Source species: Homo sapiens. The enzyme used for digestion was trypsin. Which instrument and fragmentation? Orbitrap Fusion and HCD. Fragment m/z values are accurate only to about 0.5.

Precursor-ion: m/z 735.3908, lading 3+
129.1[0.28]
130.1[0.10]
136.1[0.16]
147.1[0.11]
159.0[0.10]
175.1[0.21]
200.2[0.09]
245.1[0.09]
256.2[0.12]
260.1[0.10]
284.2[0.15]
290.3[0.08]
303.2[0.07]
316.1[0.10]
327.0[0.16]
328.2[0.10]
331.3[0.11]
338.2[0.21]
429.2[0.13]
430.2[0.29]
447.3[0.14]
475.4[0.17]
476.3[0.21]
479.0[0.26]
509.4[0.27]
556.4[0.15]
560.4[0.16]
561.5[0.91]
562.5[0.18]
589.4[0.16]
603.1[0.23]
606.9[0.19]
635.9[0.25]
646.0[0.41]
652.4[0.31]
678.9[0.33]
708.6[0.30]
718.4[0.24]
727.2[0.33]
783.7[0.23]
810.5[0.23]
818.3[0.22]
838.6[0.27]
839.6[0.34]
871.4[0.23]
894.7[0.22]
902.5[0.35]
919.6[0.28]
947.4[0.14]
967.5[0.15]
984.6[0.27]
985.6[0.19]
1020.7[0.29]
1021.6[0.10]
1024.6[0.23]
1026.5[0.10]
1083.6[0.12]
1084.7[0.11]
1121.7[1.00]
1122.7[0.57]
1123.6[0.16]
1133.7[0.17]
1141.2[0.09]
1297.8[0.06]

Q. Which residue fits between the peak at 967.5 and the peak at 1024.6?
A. The distance between the peaks is 57.1, which fits the residue mass of glycine (G), 57.0.

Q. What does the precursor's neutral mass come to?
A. It comes to 2203.151 Da, via (m/z − 1.00728) × 3.

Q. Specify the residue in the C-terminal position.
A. Residue: arginine (R).

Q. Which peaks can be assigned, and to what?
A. 175.1: y1 +R; 303.2: y2 +K; 652.4: y5 +YGE; 838.6: y7 +SV; 967.5: y8 +E; 1024.6: y9 +G; 1121.7: y10 +P; 561.5: y10^2; 245.1: b2 +ED; 316.1: b3 +A; 429.2: b4 +L; 871.4: b8; 984.6: b9 +L; 1083.6: b10 +V; 727.2: b14^2; 136.1: imm Y; 985.6: b9 iso1; 1122.7: y10 iso1

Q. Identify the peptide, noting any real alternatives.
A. EDALVTKNLVPGESVYGEKR
Probability correct: 99%
Other candidates: n/a

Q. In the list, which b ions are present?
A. b2, b3, b4, b8, b9, b10 and b14.

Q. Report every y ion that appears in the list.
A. y1, y2, y5, y7, y8, y9 and y10.